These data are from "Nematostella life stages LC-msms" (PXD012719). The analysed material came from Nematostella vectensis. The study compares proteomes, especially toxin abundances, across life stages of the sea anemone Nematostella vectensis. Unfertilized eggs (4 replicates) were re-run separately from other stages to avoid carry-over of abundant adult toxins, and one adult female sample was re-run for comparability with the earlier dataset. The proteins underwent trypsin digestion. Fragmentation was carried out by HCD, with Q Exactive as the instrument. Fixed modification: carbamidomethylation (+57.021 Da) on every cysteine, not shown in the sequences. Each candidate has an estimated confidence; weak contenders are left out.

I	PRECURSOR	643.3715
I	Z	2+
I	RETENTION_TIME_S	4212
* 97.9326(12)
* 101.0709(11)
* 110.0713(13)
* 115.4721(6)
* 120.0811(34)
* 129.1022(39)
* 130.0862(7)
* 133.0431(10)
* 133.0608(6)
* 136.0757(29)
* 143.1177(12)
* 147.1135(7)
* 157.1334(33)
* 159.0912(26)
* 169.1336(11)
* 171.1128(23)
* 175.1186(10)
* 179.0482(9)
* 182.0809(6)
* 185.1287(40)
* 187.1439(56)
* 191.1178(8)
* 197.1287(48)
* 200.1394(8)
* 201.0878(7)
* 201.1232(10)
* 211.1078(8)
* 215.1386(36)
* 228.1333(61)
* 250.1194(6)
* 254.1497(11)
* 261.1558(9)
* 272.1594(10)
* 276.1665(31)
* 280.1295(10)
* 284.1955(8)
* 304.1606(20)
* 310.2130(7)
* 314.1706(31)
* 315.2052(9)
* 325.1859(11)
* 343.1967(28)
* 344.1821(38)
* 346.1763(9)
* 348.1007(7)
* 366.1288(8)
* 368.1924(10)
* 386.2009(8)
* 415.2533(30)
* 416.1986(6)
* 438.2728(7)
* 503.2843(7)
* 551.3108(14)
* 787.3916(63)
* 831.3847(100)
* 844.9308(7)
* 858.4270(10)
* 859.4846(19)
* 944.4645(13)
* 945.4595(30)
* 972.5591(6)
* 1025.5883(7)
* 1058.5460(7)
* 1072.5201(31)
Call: LAEIIDKIENK (high, 90%)
Precursor error: -0.4 ppm
Bond coverage: 6 of 10
Neutral mass: 1284.728 Da
Residues whose order the peaks leave open: L1-A2, I5-K7, I8-E9
Assigned peaks:
- 147.1135: y1
- 261.1558: y2
- 503.2843: y4
- 859.4846: y7
- 551.3108: y9++
- 185.1287: b2
- 314.1706: b3
- 1025.5883: b9
- 129.1022: y1-H2O
- 130.0862: y1-NH3
- 157.1334: a2